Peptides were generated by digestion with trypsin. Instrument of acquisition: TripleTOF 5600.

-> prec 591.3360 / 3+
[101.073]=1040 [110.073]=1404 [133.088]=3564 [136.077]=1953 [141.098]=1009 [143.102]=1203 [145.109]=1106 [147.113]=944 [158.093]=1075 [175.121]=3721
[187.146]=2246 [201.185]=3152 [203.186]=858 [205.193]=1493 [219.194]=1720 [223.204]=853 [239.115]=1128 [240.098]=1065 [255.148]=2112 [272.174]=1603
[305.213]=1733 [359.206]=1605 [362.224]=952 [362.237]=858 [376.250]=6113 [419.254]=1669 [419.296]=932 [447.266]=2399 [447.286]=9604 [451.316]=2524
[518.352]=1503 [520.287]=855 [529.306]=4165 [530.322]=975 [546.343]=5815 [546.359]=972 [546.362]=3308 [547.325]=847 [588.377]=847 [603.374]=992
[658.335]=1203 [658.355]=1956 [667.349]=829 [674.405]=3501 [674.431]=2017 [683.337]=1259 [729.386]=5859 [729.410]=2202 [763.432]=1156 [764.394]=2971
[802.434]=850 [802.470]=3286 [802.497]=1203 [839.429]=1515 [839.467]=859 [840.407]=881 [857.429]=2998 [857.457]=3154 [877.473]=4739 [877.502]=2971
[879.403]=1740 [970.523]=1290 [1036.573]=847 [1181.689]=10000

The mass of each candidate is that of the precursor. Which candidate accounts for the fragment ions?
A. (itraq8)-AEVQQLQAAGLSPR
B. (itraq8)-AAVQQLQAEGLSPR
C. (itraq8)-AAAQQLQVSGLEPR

B - (itraq8)-AAVQQLQAEGLSPR. Matched ions (b and y): 5 for A, 13 for B and 5 for C.

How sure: high, 99%
Assignments: 175.121 y1, 272.174 y2, 359.206 y3, 529.306 y5, 658.355 y6, 729.386 y7, 857.457 y8, 970.523 y9, 376.250 b1, 447.286 b2, 546.359 b3, 674.405 b4, 802.470 b5, 158.093 y1-NH3, 255.148 y2-NH3, 839.429 y8-H2O, 840.407 y8-NH3, 419.296 a2, 518.352 a3, 305.213 intact tag